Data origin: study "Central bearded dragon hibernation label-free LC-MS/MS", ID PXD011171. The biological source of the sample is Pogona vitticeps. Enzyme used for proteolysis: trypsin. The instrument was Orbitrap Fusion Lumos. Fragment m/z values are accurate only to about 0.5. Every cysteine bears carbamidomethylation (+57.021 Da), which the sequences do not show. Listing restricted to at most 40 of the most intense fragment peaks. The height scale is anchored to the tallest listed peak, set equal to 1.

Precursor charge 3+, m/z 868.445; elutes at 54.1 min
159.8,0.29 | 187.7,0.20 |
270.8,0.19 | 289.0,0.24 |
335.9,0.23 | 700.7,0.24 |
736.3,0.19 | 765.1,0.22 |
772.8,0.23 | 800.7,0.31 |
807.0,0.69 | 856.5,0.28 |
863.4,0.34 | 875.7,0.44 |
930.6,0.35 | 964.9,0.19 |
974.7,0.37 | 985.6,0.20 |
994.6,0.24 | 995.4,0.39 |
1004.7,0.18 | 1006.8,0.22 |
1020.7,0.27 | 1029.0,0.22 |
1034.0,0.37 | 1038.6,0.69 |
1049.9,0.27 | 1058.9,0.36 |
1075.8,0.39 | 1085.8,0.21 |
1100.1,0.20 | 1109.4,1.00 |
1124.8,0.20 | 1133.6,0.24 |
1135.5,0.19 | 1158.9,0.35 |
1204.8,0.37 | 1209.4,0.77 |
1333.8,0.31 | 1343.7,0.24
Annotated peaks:
ion	m/z
y8	875.7
y9 +V	974.7
y10 +T	1075.8
y11 +E	1204.8
y12 +E	1333.8
y13 2+ +H	736.3
y14 2+ +E	800.7
y16 2+ +ME	930.6
y17 2+ +K	994.6
y18 2+ +Q	1058.9
y19 2+ +T	1109.4
y20 2+ +V	1158.9
y20 3+	772.8
y21 2+ +T	1209.4
b9	1004.7
b10 +E	1133.6
b12 2+ +HE	700.7
b13 2+ +E	765.1
b17 2+	964.9
b18 2+ +K	1029.0
b19 2+ +L	1085.8
b20 2+ +V	1135.5
y17-H2O 2+	985.6
y19-H2O 2+	1100.1
Proposed peptide: SVTVTQKMEEHEETVAEKLVSTK
Match confidence: 99%
Could also be: none
Mods: none | Calculated monoisotopic mass: 2602.3160 Da | Share of listed intensity explained: 60% | From protein: Neurofilament medium polypeptide (NEFM, A0A6J0SBA8) | Position in protein: 897-919 | Precursor neutral mass: 2602.313 Da